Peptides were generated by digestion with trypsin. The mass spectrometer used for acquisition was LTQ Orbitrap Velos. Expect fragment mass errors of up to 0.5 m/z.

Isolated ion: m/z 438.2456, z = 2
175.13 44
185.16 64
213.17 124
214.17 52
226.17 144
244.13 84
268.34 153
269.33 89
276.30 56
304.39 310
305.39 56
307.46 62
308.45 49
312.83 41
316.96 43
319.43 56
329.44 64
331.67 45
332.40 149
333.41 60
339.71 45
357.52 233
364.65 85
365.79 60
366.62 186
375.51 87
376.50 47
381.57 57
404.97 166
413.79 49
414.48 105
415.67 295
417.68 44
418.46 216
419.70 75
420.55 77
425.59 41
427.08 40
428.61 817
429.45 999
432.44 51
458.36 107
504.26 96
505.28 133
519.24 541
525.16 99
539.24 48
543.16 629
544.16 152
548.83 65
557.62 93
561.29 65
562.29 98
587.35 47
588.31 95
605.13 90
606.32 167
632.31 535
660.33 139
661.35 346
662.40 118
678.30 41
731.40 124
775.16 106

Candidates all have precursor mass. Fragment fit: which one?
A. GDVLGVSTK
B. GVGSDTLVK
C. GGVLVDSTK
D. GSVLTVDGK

Choice D (GSVLTVDGK). Looking at matched b and y ions, we get 0 for A, 3 for B, 5 for C and 11 for D.

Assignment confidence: confident, 99%
Ions assigned: 418.46 = y4, 519.24 = y5, 632.31 = y6, 731.40 = y7, 244.13 = b3, 458.36 = b5, 226.17 = b3-18, 539.24 = b6-18, 429.45 = prec-18^2+